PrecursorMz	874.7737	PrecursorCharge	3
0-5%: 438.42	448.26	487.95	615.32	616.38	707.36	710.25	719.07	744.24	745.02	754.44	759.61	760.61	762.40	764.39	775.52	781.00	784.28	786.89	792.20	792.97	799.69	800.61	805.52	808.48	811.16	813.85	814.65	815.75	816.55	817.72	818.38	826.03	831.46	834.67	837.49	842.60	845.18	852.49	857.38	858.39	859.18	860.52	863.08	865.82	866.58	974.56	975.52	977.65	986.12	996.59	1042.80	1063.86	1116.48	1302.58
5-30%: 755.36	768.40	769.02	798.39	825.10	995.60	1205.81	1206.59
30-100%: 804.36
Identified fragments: y16++ or y24+++ = 804.36, y24++ = 1205.81, b23+++ = 768.40, b17++ = 825.10, y24-H2O+++ or y24-NH3+++ = 798.39, y8-H2O = 857.38, y8++ = 438.42, y9 = 974.56, y19++ = 986.12, y9 iso1 = 975.52
Top hit: LVPGTALPHEGSMN[Deamidated]SGVVPAC[Carbamidomethyl]ARSTL
Est. probability: 0.75
Close rivals: something else (0.25)

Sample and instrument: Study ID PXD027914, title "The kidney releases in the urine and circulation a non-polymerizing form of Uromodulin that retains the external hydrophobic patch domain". The sample was obtained from Homo sapiens. Proteins were subjected to digestion with chymotrypsin. Which fragmentation method? CID. Low-resolution MS/MS; allow 0.5 m/z on fragment masses.